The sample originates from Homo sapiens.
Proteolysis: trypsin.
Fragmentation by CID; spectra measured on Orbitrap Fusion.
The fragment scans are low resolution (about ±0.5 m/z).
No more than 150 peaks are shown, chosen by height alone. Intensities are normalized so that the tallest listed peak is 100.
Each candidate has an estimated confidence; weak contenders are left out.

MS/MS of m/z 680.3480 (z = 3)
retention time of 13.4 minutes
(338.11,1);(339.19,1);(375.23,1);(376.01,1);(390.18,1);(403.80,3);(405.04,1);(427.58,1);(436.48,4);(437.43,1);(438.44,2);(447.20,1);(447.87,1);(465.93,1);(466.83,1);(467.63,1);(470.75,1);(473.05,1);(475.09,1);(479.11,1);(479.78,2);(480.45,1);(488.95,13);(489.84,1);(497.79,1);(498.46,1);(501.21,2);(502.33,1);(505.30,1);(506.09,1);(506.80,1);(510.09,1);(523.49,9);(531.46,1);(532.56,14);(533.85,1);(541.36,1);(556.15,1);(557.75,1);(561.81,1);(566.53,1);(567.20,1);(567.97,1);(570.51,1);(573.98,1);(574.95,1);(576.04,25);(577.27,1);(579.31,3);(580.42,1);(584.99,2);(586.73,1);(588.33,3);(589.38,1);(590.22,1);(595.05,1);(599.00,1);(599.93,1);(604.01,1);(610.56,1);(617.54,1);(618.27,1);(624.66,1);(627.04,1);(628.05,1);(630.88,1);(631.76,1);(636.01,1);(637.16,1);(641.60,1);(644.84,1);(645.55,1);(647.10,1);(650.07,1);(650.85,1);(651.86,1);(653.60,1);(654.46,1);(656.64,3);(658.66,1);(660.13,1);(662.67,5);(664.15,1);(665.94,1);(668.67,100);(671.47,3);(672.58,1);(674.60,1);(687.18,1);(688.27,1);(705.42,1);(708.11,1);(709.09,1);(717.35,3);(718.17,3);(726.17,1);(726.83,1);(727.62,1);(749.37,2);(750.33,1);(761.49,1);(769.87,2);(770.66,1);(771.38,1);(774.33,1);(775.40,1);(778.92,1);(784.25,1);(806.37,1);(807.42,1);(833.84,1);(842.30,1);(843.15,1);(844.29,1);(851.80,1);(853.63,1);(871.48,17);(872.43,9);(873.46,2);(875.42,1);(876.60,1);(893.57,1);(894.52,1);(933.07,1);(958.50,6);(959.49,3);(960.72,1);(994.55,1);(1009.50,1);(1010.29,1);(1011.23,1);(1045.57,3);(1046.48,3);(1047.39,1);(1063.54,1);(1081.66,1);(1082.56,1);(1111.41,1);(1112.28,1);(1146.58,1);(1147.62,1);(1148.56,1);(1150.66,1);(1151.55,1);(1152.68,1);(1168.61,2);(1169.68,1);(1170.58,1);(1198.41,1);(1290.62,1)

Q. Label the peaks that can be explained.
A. 501.21 [y3 +YYR]; 588.33 [y4 +S]; 871.48 [y7 +PSV]; 436.48 [y7++]; 958.50 [y8 +S]; 479.78 [y8++]; 1045.57 [y9 +S]; 523.49 [y9++]; 579.31 [b3 +(tmt)-SYV]; 403.80 [b6++ +VAG]; 1168.61 [b10]; 769.87 [b14++]; 488.95 [b8-H2O++]; 532.56 [b9-H2O++]; 576.04 [b10-H2O++]; 717.35 [b13-H2O++]; 502.33 [y3 13C]; 580.42 [b3 13C]; 589.38 [y4 13C]; 872.43 [y7 13C]; 959.49 [y8 13C]; 1169.68 [b10 13C]

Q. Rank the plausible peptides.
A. (tmt)-SYVVAGSTSSPSVSYYR
Confidence: 0.99

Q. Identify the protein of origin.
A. Phosphoinositide 3-kinase regulatory subunit 4 (PIK3R4, Q99570), residues 1276 to 1292.

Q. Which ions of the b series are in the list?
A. b3, b6, b10 and b14.

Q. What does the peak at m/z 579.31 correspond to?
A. The m/z 579.31 peak is b3, meaning the first 3 residues (SYV), charge 1+.

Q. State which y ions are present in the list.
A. y3, y4, y7, y8 and y9.